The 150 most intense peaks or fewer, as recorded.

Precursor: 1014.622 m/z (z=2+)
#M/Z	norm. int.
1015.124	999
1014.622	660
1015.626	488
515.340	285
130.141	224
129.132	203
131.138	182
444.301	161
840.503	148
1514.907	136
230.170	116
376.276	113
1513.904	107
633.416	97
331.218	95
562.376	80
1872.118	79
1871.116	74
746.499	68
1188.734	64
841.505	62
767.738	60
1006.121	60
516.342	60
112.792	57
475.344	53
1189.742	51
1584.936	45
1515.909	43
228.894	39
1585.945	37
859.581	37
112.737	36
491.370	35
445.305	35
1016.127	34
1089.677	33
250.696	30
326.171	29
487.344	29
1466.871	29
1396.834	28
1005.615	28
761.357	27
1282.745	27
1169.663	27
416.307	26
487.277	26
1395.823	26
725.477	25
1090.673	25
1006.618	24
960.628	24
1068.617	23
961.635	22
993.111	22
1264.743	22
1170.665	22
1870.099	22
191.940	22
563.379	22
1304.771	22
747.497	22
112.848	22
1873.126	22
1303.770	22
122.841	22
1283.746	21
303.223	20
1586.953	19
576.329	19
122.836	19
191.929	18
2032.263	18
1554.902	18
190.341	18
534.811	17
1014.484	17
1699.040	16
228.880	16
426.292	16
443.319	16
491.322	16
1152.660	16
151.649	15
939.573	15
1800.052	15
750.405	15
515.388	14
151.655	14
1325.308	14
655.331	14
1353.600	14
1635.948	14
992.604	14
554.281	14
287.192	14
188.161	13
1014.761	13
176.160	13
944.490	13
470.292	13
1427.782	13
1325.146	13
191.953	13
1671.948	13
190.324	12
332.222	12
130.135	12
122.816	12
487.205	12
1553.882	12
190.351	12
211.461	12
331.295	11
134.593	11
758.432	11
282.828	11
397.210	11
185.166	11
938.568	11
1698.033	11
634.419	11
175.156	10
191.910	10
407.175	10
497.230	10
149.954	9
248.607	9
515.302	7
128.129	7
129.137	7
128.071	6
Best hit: (tmt)-TIAPLDVETIIASVK(tmt), probability 0.99
Modified residues: a TMT 6/10/11-plex tag on the N-terminus and a TMT 6/10/11-plex tag on K15; Explained intensity: 81%; Taxon: Lacticaseibacillus rhamnosus; Precursor neutral mass: 2027.229 Da; Residues whose order the peaks leave open: P4-L5
Peak annotations: {"128.129": "reporter ion", "129.132": "reporter ion", "129.137": "reporter ion", "130.135": "reporter ion", "130.141": "reporter ion", "131.138": "reporter ion", "230.170": "whole tag", "303.223": "a1", "326.171": "PLD internal", "331.218": "b1", "332.222": "b1 M+1", "376.276": "y1", "397.210": "APLD internal", "416.307": "a2", "426.292": "b2-H2O", "444.301": "b2", "445.305": "b2 M+1", "475.344": "y2", "487.344": "a3", "515.340": "b3", "516.342": "b3 M+1", "554.281": "PLDVE internal", "562.376": "y3", "563.379": "y3 M+1", "633.416": "y4", "634.419": "y4 M+1", "655.331": "PLDVET internal", "725.477": "b5", "746.499": "y5", "747.497": "y5 M+1", "840.503": "b6", "841.505": "b6 M+1", "859.581": "y6", "939.573": "b7", "960.628": "y7", "961.635": "y7 M+1", "1005.615": "precursor-H2O 2+", "1006.121": "precursor-H2O 2+ M+1", "1006.618": "precursor-H2O 2+ M+2", "1014.622": "precursor 2+", "1015.124": "precursor 2+ M+1", "1015.626": "precursor 2+ M+2", "1016.127": "precursor 2+ M+3", "1068.617": "b8", "1089.677": "y8", "1090.673": "y8 M+1", "1169.663": "b9", "1170.665": "b9 M+1", "1188.734": "y9", "1189.742": "y9 M+1", "1264.743": "b10-H2O", "1282.745": "b10", "1283.746": "b10 M+1", "1303.770": "y10", "1304.771": "y10 M+1", "1395.823": "b11", "1396.834": "b11 M+1", "1466.871": "b12", "1513.904": "y12", "1514.907": "y12 M+1", "1515.909": "y12 M+2", "1584.936": "y13", "1585.945": "y13 M+1", "1586.953": "y13 M+2", "1698.033": "y14", "1699.040": "y14 M+1"}

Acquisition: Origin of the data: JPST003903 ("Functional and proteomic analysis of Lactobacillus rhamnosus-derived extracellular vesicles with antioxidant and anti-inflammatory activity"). Source organism: Lacticaseibacillus rhamnosus. The sample: strain: BS-Pro-8 (KCTC 15876BP); material: bacterial vesicles (extracellular vesicles and cell-derived vesicles, pooled); method: TMT 6-plex, nano-LC C18, Orbitrap Exploris 480; tmt channels: extracellular vesicles and cell-derived vesicles. The enzyme used for digestion was trypsin. Acquired with HCD fragmentation.